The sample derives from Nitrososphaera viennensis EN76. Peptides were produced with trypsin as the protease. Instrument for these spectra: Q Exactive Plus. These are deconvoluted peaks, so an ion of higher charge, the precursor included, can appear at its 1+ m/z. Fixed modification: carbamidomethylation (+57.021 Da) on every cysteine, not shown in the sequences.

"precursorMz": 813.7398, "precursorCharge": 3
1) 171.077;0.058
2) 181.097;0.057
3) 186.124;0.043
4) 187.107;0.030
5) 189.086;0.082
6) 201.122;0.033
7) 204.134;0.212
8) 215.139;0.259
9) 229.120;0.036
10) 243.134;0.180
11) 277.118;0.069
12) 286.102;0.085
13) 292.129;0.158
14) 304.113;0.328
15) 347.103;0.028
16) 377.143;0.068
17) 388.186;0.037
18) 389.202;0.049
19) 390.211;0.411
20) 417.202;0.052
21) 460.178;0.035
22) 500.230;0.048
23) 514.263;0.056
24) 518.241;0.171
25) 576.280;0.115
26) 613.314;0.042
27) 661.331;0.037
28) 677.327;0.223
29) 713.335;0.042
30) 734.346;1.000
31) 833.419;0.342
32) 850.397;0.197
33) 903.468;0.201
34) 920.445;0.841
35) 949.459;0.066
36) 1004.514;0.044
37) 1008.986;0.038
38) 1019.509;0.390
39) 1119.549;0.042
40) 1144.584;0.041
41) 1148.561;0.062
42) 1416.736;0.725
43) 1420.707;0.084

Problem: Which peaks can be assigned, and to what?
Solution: y2 204.134; y3 390.211; y5 576.280; y6 677.327; y7 734.346; y8 833.419; y9 920.445; y10 1019.509; y11 1148.561; b2 189.086; b3 304.113; b4 417.202; b5 518.241; b9 903.468; b12 1144.584; b14 1420.707; y2-H2O 186.124; y2-NH3 187.107; b2-H2O 171.077; b3-H2O 286.102; b5-H2O 500.230; b6-H2O 613.314; a4 389.202; int. DI-CO 201.122; int. IT 215.139; int. DI 229.120; int. FE 277.118; int. GSF 292.129

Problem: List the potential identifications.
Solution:
1. STDITIKGSPGSFEVSVGTGEWGK (confidence 0.99)

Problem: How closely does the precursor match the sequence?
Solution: The computed m/z is 813.7395; the error is therefore +0.4 ppm.